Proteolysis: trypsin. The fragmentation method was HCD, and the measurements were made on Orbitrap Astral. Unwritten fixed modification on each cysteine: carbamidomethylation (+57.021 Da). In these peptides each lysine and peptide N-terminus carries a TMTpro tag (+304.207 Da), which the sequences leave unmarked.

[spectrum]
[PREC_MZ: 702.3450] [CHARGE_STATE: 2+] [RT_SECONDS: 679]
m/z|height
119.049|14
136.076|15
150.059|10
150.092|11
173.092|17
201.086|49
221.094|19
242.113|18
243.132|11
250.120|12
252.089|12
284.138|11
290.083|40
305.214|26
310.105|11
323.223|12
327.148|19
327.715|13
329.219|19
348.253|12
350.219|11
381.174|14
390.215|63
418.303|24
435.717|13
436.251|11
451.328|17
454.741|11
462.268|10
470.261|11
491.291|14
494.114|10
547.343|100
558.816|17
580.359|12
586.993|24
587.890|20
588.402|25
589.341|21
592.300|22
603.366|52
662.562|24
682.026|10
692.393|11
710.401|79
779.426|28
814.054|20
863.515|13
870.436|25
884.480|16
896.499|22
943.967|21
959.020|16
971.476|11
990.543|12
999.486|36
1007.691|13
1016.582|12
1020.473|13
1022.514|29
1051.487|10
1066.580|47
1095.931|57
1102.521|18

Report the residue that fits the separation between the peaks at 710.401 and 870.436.
The distance between the peaks is 160.035, which fits the residue mass of cysteine (C) with carbamidomethylation, 160.031.

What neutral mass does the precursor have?
Neutral mass = 2 × (m/z − 1.00728) = 1402.675 Da.

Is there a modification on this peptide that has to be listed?
No modifications to list.

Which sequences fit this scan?
LEYCEALAM (almost certain, 99%)

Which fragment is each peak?
imm(Y) = 136.076, y1 = 150.059, y2 = 221.094, intact tag = 305.214, b1 = 418.303, b2 = 547.343, b3-H2O = 692.393, b3 = 710.401, b4 = 870.436, b5 = 999.486

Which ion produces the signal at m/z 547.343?
The ion at m/z 547.343 is b2, corresponding to the first 2 residues (LE), charge 1+.

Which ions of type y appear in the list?
y1 and y2.

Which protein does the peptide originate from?
Aspartate--tRNA ligase, cytoplasmic (DARS1, P14868), residues 346 to 354.

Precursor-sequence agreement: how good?
Error -3.0 ppm vs. calculated m/z 702.3471.